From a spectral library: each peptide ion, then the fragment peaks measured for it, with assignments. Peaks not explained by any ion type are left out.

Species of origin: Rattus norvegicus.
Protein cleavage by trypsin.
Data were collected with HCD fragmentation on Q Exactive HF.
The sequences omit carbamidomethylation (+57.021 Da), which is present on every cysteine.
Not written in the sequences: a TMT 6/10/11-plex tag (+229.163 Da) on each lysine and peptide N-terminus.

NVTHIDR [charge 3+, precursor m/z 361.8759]
641.337 <6.8> "y5"
544.331 <31.8> "b3"
540.290 <34.2> "y4"
526.322 <12.9> "b3-H2O"
516.334 <3.1> "a3"
443.283 <43.2> "b2"
415.286 <14.9> "a2"
403.230 <55.2> "y3"
386.203 <3.8> "y3-NH3"
355.872 <3.3> "precursor-H2O^3"
344.214 <52.8> "b1"
341.199 <3.5> "b4^2"
316.219 <3.5> "a1"
290.147 <20.5> "y2"
273.118 <6.5> "y2-NH3"
270.647 <11.4> "y4^2"
251.150 <3.8> "int. HI"
230.171 <9.0> "cleaved tag"
229.118 <2.1> "int. ID"
223.155 <6.6> "int. HI-CO"
175.119 <50.2> "y1"
158.093 <5.0> "y1-NH3"
112.088 <5.4> "imm. R-NH3"
110.072 <100.0> "imm. H"
Estimated probability: 99%

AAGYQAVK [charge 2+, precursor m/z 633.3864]
965.569 <17.4> "y7"
894.525 <15.2> "y6"
890.496 <15.1> "b7"
837.502 <6.4> "y5"
791.426 <24.7> "b6"
674.441 <8.3> "y4"
546.383 <13.8> "y3"
475.345 <14.5> "y2"
429.268 <8.9> "b3"
376.276 <72.4> "y1"
372.247 <17.9> "b2"
301.208 <24.5> "b1"
273.213 <18.0> "a1"
230.171 <100.0> "cleaved tag"
136.076 <21.8> "imm. Y"
101.071 <9.9> "imm. Q"
Estimated probability: 99%

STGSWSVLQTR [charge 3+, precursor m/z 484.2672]
835.414 <22.3> "b6"
817.404 <27.8> "b6-H2O"
748.380 <13.3> "b5"
720.390 <13.2> "a5"
703.411 <53.9> "y6"
616.379 <40.8> "y5"
562.304 <70.1> "b4"
544.294 <16.9> "b4-H2O"
534.309 <23.6> "a4"
517.310 <100.0> "y4"
475.273 <25.7> "b3"
404.225 <36.4> "y3"
386.217 <9.6> "y3-H2O"
317.203 <9.6> "b1"
276.167 <16.3> "y2"
230.171 <85.5> "cleaved tag"
175.119 <42.3> "y1"
159.092 <85.2> "imm. W"
158.092 <12.7> "y1-NH3"
101.071 <15.9> "imm. Q"
Estimated probability: 99%

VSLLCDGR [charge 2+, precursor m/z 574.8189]
917.504 <14.7> "b6"
642.438 <5.7> "b4"
529.361 <6.2> "b3"
329.238 <28.9> "b1"
301.244 <13.9> "a1"
232.141 <35.7> "y2"
230.170 <63.1> "cleaved tag"
215.114 <7.0> "y2-NH3"
175.119 <100.0> "y1"
158.093 <24.6> "y1-NH3"
112.087 <13.1> "imm. R-NH3"
Estimated probability: 95%

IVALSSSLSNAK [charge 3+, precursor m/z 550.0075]
887.543 <24.7> "b7"
869.531 <55.5> "b7-H2O"
800.510 <11.4> "b6"
782.499 <26.0> "b6-H2O"
761.472 <8.6> "y5"
713.477 <29.0> "b5"
695.468 <13.1> "b5-H2O"
648.389 <79.2> "y4"
631.364 <22.8> "y4-NH3"
630.379 <5.6> "y4-H2O"
626.445 <77.6> "b4"
561.357 <50.9> "y3"
544.330 <16.7> "precursor-NH3^3"
513.361 <76.2> "b3"
447.314 <71.5> "y2"
442.323 <17.7> "b2"
376.276 <100.0> "y1"
343.254 <17.2> "b1"
316.188 <4.5> "y4-NH3^2"
315.262 <4.7> "a1"
230.171 <40.6> "cleaved tag"
202.082 <7.2> "int. SN"
201.124 <11.4> "int. LS"
173.129 <11.9> "int. LS-CO"
Estimated probability: 99%

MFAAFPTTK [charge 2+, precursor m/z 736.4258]
1111.651 <18.4> "y8"
1096.564 <4.3> "b8"
964.569 <13.6> "y7"
893.531 <18.0> "y6"
822.498 <31.2> "y5"
797.424 <52.9> "b5"
769.428 <13.3> "a5"
675.425 <100.0> "y4"
657.418 <5.3> "y4-H2O"
650.354 <57.7> "b4"
579.314 <38.8> "b3"
578.379 <5.9> "y3"
560.358 <8.2> "y3-H2O"
508.278 <25.7> "b2"
480.288 <5.7> "a2"
477.324 <12.5> "y2"
376.275 <54.1> "y1"
361.212 <43.3> "b1"
333.217 <14.1> "a1"
230.170 <73.1> "cleaved tag"
120.081 <14.2> "imm. F"
Estimated probability: 99%